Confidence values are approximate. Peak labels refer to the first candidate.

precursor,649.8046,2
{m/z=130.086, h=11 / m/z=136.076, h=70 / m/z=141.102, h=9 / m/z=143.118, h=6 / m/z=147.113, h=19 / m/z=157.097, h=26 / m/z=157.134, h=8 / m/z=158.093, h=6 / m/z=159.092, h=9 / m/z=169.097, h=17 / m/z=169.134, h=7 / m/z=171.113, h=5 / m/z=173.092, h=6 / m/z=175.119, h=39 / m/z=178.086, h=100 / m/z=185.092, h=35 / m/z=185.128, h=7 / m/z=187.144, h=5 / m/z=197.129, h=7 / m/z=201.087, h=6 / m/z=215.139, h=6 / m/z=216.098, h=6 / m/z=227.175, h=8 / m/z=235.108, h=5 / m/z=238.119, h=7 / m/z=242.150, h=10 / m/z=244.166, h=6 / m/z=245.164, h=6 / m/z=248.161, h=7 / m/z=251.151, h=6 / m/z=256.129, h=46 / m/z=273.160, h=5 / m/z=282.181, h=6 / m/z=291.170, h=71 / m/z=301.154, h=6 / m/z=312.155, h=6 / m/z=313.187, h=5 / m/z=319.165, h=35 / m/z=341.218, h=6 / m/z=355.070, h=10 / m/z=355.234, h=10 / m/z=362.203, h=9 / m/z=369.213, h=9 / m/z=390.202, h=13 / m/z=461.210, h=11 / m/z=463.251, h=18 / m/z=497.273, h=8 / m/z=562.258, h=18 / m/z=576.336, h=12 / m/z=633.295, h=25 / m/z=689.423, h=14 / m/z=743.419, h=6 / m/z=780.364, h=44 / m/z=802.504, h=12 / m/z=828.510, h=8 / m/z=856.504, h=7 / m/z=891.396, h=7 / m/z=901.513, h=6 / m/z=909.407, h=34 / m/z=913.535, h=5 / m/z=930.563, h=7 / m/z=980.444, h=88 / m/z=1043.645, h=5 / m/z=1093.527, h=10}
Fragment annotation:
m/z 175.119: y_1 +R
m/z 461.210: y_4 +GND
m/z 562.258: y_5 +T
m/z 633.295: y_6 +A
m/z 780.364: y_7 +F
m/z 909.407: y_8 +E
m/z 980.444: y_9 +A
m/z 1093.527: y_10 +L
m/z 319.165: b_2 +[+42.0106]-YL
m/z 390.202: b_3 +A
m/z 158.093: y_1-NH3
m/z 891.396: y_8-H2O
m/z 301.154: b_2-H2O
m/z 178.086: a_1
m/z 291.170: a_2
m/z 362.203: a_3
m/z 157.134: internal-LA-CO
m/z 173.092: internal-AT
m/z 185.128: internal-LA
m/z 201.087: internal-AE
m/z 136.076: immonium Y
ID: [+42.0106]-YLAEFATGNDR
How sure: very high, 99%
Other possibilities: -
Modified residues: acetylation on the N-terminus; Protein match: 14-3-3 protein epsilon (YWHAE, P62258); Organism: Homo sapiens; Precursor neutral mass: 1297.595 Da; Order not shown by the fragments: G8-D10

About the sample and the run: Organism(s): Homo sapiens. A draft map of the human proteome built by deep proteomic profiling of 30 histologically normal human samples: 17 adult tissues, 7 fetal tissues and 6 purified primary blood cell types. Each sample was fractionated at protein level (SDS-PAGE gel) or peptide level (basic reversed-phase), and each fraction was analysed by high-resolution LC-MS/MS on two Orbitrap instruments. The digest was prepared with trypsin. Frag. method: HCD.